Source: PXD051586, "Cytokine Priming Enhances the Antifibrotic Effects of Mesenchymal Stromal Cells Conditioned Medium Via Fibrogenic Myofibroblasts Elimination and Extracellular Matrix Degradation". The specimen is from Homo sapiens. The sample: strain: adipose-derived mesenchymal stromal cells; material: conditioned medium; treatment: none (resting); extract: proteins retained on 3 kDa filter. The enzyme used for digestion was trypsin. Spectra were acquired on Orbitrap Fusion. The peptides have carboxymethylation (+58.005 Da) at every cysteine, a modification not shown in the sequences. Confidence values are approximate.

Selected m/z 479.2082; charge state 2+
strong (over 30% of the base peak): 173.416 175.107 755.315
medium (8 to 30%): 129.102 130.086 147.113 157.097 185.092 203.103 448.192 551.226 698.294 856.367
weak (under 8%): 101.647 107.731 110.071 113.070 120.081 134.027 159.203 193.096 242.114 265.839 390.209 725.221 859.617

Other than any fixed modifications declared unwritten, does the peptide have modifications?
None.

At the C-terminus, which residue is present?
R, that is, arginine.

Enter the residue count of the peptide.
Residues: 8.

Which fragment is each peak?
- 120.081: F immonium
- 175.107: a2
- 185.092: b2-H2O
- 203.103: b2
- 242.114: b3-H2O
- 390.209: y3
- 551.226: y4
- 698.294: y5
- 755.315: y6
- 856.367: y7

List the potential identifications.
TTGFCTNR (almost certain, 99%)

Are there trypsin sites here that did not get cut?
No.